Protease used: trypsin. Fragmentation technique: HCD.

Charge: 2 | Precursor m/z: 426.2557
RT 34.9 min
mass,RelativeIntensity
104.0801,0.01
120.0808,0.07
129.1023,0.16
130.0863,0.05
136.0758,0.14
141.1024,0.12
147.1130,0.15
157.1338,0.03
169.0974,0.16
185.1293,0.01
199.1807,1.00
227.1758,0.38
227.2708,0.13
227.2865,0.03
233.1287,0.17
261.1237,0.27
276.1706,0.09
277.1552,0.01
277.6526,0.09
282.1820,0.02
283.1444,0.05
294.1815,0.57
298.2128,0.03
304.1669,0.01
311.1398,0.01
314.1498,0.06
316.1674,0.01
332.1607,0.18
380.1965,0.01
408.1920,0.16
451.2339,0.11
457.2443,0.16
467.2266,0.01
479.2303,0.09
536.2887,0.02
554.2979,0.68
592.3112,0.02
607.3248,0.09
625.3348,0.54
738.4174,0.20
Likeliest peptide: LLAPYFK [0.99]
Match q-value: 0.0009; Neutral mass: 850.497 Da; Termini: one end was not made by the enzyme; Residues whose order the peaks leave open: none
Fragment matches:
* 120.0808 = imm. F
* 129.1023 = y1-H2O
* 130.0863 = y1-NH3
* 136.0758 = imm. Y
* 141.1024 = int(AP-CO)
* 147.1130 = y1
* 157.1338 = int(LA-CO)
* 169.0974 = int(AP)
* 185.1293 = int(LA)
* 199.1807 = a2
* 227.1758 = b2
* 233.1287 = int(PY-CO)
* 261.1237 = int(PY)
* 276.1706 = y2-H2O
* 277.1552 = y2-NH3
* 277.6526 = y4^2
* 282.1820 = int(LAP)
* 283.1444 = int(YF-CO)
* 294.1815 = y2
* 298.2128 = b3
* 311.1398 = int(YF)
* 332.1607 = int(APY)
* 408.1920 = int(PYF)
* 457.2443 = y3
* 479.2303 = int(APYF)
* 536.2887 = y4-H2O
* 554.2979 = y4
* 625.3348 = y5
* 738.4174 = y6